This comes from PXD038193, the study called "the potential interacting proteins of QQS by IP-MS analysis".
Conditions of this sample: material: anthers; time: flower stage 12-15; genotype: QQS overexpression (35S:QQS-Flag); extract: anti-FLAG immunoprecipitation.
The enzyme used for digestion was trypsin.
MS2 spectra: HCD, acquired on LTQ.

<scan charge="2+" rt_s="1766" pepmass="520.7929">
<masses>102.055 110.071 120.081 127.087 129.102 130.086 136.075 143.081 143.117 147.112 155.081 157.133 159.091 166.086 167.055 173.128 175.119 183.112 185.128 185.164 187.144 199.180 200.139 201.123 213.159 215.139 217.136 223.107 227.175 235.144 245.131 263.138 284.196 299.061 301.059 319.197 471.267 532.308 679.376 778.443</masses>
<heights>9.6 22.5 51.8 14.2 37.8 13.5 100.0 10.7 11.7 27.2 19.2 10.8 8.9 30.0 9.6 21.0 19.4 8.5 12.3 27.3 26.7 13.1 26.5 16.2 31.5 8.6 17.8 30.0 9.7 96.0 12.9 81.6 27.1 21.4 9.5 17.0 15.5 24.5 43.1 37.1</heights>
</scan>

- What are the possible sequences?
  VYVFGGVTAK (confident, 99%)

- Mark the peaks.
  * 120.081 = F immonium
* 129.102 = y1-H2O+
* 130.086 = y1-NH3+
* 136.075 = Y immonium
* 147.112 = y1+
* 200.139 = y2-H2O+
* 201.123 = y2-NH3+
* 235.144 = a2+
* 245.131 = b2-H2O+
* 263.138 = b2+
* 319.197 = y3+
* 532.308 = y6+
* 679.376 = y7+
* 778.443 = y8+

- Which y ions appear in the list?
  y1, y3, y6, y7 and y8.